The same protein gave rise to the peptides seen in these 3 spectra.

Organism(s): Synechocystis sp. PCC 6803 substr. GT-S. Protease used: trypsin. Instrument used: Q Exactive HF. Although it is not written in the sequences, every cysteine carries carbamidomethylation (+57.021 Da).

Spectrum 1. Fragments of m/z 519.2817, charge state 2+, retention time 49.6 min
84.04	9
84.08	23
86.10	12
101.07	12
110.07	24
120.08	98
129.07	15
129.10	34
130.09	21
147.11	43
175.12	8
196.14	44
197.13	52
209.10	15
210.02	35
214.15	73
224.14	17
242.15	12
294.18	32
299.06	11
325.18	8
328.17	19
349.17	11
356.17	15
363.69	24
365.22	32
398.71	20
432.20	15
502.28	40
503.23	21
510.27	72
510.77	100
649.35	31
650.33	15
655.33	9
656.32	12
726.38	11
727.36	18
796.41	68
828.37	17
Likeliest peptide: QIFFHAFK (confidence 0.99)
Fragment ions: 84.04 Q-NH3 immonium; 84.08 K-NH3 immonium; 86.10 L/I immonium; 101.07 a1; 110.07 H immonium; 120.08 F immonium; 129.10 y1-H2O; 130.09 y1-NH3; 147.11 y1; 209.10 internal HA; 214.15 a2; 224.14 b2-H2O; 242.15 b2; 294.18 y2; 325.18 y5++; 328.17 b5-H2O++; 356.17 internal FHA; 363.69 b6-H2O++; 365.22 y3; 398.71 y6++; 432.20 internal FFH; 502.28 y4; 510.27 prec-H2O++; 510.77 prec-NH3++; 649.35 y5; 655.33 b5-H2O; 656.32 b5-NH3; 726.38 b6-H2O; 727.36 b6-NH3; 796.41 y6

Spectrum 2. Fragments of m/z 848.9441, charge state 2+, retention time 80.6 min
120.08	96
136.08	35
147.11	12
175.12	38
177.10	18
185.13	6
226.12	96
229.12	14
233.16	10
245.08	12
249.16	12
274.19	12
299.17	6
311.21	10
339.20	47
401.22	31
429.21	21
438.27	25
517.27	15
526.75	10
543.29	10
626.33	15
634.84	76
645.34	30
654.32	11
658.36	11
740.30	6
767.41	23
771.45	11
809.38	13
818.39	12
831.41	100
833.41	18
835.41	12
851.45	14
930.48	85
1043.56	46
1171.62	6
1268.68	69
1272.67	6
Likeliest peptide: [-17.0265]-QLGFPQIVWQNEVR (confidence 0.99)
Fragment ions: 120.08 F immonium; 175.12 y1; 226.12 internal PQ; 229.12 internal EV; 274.19 y2; 339.20 internal PQI; 401.22 a4; 429.21 b4; 438.27 internal PQIV; 517.27 y4; 626.33 y10-NH3++; 634.84 y10++; 645.34 y5; 654.32 b6; 767.41 b7; 831.41 y6; 930.48 y7; 1043.56 y8; 1171.62 y9; 1268.68 y10

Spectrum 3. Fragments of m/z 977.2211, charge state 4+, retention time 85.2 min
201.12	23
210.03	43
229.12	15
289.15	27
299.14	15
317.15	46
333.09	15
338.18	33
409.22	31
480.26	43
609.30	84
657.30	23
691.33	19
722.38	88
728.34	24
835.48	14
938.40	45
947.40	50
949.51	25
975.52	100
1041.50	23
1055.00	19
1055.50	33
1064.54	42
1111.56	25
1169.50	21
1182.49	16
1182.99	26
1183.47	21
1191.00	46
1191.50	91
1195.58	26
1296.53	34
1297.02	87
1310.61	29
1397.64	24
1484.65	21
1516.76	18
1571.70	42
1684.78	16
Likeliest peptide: VEGYEIGSEEKPVVFTTENILSSSDMDNLIEAAYR (confidence 0.99)
Fragment ions: 201.12 a2; 229.12 b2; 338.18 y2; 409.22 y3; 480.26 y4; 609.30 y5; 691.33 b6; 722.38 y6; 949.51 y8; 1055.00 b19++; 1055.50 b19++ isotope; 1064.54 y9; 1195.58 y10; 1310.61 y11; 1397.64 y12; 1516.76 b14; 1571.70 y14; 1684.78 y15

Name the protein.
Phycobilisome rod-core linker polypeptide CpcG (cpcG, P73093).

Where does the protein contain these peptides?
VEGYEIGSEEKPVVFTTENILSSSDMDNLIEAAYR (17-51), QIFFHAFK (52-59), QLGFPQIVWQNEVR (188-201).

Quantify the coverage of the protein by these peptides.
Covered residues: 57/249 (23%).